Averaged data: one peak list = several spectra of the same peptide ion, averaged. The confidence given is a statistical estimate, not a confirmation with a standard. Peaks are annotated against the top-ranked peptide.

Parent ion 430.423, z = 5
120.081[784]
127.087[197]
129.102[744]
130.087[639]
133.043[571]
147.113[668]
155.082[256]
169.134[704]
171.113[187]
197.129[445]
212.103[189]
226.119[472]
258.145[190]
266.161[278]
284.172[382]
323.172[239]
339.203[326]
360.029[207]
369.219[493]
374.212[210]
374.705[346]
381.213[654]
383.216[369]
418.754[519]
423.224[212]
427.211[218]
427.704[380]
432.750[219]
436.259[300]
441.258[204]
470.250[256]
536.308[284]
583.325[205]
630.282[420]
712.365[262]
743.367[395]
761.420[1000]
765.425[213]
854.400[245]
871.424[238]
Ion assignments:
- 147.113: y1 +K
- 284.172: y2 +H
- 470.250: y3 +W
- 630.282: y4 +C[Carbamidomethyl]
- 743.367: y5 +I
- 871.424: y6 +Q
- 765.425: b7
- 383.216: b7^2
- 432.750: b8^2 +V
- 129.102: y1-H2O
- 130.087: y1-NH3
- 266.161: y2-H2O
- 427.704: y6-NH3^2
- 374.212: b7-H2O^2
- 374.705: b7-NH3^2
- 171.113: a2
- 133.043: Imm-C(cam)
Hits:
1) PTNKPNLVC[Carbamidomethyl]GPVQIC[Carbamidomethyl]WHK (prob. 99%)
Modifications: carbamidomethylation on C9 and carbamidomethylation on C15
Calculated mass: 2147.0768 Da
Intensity explained: 43%
Cleavages seen: 8 of 17
Order not shown by the fragments: P1-L7, C9-V12

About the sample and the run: Sample: Escherichia coli. Fragmented using HCD.